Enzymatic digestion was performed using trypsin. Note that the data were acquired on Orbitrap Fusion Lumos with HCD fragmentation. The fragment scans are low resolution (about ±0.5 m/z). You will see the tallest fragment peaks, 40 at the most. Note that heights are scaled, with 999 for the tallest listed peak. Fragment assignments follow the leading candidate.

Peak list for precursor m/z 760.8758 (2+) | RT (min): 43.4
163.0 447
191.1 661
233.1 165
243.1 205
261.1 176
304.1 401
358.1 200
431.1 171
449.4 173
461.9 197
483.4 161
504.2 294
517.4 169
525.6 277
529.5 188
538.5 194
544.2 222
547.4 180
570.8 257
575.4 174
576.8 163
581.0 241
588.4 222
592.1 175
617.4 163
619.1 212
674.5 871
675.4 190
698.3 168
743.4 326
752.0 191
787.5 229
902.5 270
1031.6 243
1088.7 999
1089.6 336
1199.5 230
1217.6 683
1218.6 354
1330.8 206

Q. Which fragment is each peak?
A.
504.2: y4
617.4: y5
674.5: y6
787.5: y7
902.5: y8
1031.6: y9
1088.7: y10
1217.6: y11
1330.8: y12
191.1: b1
304.1: b2
619.1: b5
243.1: y2-NH3
163.0: a1
752.0: precursor-H2O++
675.4: y6 isotope
1089.6: y10 isotope
1218.6: y11 isotope

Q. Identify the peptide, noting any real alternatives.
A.
* (+43.01)-FLEGEDIGIDELK, strong, 85%